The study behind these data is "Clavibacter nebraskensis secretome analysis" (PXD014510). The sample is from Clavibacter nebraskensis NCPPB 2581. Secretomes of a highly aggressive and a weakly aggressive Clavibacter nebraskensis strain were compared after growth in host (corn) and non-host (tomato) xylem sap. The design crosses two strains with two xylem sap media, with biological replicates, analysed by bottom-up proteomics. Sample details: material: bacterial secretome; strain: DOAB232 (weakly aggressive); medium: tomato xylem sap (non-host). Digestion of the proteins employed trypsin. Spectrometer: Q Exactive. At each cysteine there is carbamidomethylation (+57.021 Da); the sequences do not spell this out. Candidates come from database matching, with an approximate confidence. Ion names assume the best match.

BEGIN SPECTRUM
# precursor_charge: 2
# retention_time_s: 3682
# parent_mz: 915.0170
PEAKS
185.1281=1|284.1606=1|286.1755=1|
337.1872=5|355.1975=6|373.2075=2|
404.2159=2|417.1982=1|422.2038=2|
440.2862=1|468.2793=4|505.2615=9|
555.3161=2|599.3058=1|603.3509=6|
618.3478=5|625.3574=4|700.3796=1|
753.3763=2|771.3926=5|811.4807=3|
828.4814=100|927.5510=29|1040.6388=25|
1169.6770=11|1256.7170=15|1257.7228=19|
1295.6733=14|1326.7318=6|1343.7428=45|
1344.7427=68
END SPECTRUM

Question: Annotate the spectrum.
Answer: 404.2159 -> y4, 505.2615 -> y5, 618.3478 -> y6, 828.4814 -> y8, 927.5510 -> y9, 1040.6388 -> y10, 1169.6770 -> y11, 1256.7170 -> y12, 1343.7428 -> y13, 185.1281 -> b2, 286.1755 -> b3, 373.2075 -> b4, 355.1975 -> b4-H2O, 468.2793 -> b5-H2O, 555.3161 -> b6-H2O, 771.3926 -> b8-H2O, 417.1982 -> internal-ISSE, 625.3574 -> internal-PLLTAE, 1257.7228 -> y12 isotope, 1344.7427 -> y13 isotope

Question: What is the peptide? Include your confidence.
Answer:
1) ALTSISSELVPLLTAEGK	0.99

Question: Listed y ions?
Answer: y4, y5, y6, y8, y9, y10, y11, y12 and y13.

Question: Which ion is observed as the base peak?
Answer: m/z 828.4814 is due to y8, that is, the last 8 residues (PLLTAEGK), charge 1+.

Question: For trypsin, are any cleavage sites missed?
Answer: Zero missed sites.